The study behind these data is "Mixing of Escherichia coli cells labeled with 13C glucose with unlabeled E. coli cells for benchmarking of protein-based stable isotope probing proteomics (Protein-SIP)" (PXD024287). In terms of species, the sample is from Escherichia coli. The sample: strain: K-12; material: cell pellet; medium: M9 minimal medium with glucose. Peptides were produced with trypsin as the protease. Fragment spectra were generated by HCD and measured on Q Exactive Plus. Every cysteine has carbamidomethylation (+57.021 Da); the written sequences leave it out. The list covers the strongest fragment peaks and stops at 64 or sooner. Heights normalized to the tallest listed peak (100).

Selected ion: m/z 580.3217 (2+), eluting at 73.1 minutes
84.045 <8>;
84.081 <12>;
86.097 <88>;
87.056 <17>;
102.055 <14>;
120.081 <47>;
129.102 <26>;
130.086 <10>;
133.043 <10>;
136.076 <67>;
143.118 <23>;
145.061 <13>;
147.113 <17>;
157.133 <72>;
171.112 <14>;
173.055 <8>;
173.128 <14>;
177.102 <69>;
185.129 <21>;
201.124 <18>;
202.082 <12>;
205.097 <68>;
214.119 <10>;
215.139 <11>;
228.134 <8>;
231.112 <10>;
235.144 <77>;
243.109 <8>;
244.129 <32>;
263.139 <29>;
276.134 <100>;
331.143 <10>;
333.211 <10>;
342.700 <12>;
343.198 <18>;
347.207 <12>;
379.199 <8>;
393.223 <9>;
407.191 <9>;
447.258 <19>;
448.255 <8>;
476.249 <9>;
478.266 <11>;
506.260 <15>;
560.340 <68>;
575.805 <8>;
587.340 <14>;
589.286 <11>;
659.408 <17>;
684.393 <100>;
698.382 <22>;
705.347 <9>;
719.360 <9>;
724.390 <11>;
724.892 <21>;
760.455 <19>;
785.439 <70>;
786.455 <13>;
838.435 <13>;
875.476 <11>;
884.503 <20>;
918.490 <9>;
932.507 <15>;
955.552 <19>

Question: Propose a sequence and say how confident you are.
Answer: GFAVTPPELTK - confident

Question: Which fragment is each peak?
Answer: 84.045 (imm E-18); 84.081 (imm K-17); 86.097 (imm L/I); 102.055 (imm E); 120.081 (imm F); 129.102 (y1-18); 130.086 (y1-17); 143.118 (int(AV-28)); 147.113 (y1); 171.112 (int(AV)); 173.128 (int(VT-28)); 177.102 (a2); 201.124 (int(VT)); 205.097 (b2); 215.139 (int(LT)); 276.134 (b3); 342.700 (y6^2); 393.223 (y7^2); 448.255 (a5); 476.249 (b5); 587.340 (y5); 684.393 (y6); 785.439 (y7); 884.503 (y8); 955.552 (y9)
Likely interfering peptide: VYSGVVNSGDTVLNSVK [z=3] - 263.139 (b2); 333.211 (y3); 407.191 (b4); 447.258 (y4); 506.260 (b5); 560.340 (y5); 659.408 (y6); 760.455 (y7); 932.507 (y9)